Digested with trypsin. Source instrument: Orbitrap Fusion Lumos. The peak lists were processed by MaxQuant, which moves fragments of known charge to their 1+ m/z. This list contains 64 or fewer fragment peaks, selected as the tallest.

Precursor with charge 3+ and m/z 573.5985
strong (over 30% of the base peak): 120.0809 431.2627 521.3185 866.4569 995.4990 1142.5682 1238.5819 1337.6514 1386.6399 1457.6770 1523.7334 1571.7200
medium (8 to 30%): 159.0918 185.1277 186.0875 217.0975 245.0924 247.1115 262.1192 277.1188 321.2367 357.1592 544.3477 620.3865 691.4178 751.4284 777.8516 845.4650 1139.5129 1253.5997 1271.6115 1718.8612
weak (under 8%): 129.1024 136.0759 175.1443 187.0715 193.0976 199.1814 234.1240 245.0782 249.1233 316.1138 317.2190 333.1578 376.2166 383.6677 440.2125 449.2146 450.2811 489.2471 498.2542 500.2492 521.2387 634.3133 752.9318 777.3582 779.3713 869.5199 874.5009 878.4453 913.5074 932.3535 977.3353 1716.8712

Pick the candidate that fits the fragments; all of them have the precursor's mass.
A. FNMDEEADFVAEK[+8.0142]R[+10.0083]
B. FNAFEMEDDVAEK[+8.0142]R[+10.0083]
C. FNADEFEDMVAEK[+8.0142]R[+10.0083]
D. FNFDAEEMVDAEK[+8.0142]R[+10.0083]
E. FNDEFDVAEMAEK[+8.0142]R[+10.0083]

Answer: C (FNADEFEDMVAEK[+8.0142]R[+10.0083]).

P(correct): 0.99
Interpreted peaks: 120.0809 [F immonium], 185.1277 [y1+], 186.0875 [int. NA], 187.0715 [int. AD], 234.1240 [a2+], 245.0782 [int. DE], 245.0924 [b2-NH3+], 249.1233 [int. EF-CO], 262.1192 [b2+], 277.1188 [int. EF], 316.1138 [int. ADE], 321.2367 [y2+], 333.1578 [b3+], 376.2166 [y6++], 450.2811 [y3+], 489.2471 [y8-H2O++], 498.2542 [y8++], 521.3185 [y4+], 620.3865 [y5+], 751.4284 [y6+], 777.3582 [y13-H2O++], 777.8516 [y13-NH3++], 866.4569 [y7+], 995.4990 [y8+], 1142.5682 [y9+], 1253.5997 [y10-H2O+], 1271.6115 [y10+], 1386.6399 [y11+], 1457.6770 [y12+], 1571.7200 [y13+]